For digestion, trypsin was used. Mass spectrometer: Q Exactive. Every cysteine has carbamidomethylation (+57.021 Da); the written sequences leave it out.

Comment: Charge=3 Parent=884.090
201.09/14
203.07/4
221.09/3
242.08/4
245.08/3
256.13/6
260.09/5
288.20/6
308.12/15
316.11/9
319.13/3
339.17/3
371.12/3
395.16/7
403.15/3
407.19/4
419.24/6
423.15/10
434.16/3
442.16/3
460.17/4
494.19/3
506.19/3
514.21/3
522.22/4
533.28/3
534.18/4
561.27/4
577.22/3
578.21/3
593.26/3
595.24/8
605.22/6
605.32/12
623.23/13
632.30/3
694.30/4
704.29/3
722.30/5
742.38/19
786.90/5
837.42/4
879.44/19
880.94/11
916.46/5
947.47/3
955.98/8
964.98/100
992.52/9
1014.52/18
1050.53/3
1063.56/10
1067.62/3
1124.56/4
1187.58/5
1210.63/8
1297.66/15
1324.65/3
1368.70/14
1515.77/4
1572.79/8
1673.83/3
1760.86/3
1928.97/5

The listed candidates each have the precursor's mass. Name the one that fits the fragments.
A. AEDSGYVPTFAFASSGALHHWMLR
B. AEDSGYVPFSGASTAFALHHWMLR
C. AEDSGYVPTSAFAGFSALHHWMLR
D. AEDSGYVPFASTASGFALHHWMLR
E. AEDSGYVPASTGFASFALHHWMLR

Candidate E, AEDSGYVPASTGFASFALHHWMLR. Matched fragment ions of the b and y series: 18 for A, 19 for B, 21 for C, 19 for D and 28 for E.

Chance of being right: 99%
Peak identities: 201.09 = b2, 203.07 = int(DS), 221.09 = int(GY), 242.08 = int(DSG-18), 245.08 = int(ED), 256.13 = int(PAS), 260.09 = int(DSG), 288.20 = y2, 308.12 = int(SGY), 316.11 = b3, 403.15 = b4, 407.19 = int(SGYV), 419.24 = y3, 423.15 = int(DSGY), 442.16 = b5-18, 460.17 = b5, 561.27 = int(PASTGF), 595.24 = a6, 605.22 = b6-18, 605.32 = y4, 623.23 = b6, 694.30 = a7, 704.29 = b7-18, 722.30 = b7, 742.38 = y5, 786.90 = y13^2, 837.42 = y14^2, 879.44 = y6, 880.94 = y15^2, 916.46 = y16^2, 955.98 = y17-18^2, 964.98 = y17^2, 992.52 = y7, 1014.52 = y18^2, 1063.56 = y8, 1124.56 = y20^2, 1210.63 = y9, 1297.66 = y10, 1368.70 = y11, 1515.77 = y12, 1572.79 = y13, 1673.83 = y14, 1760.86 = y15, 1928.97 = y17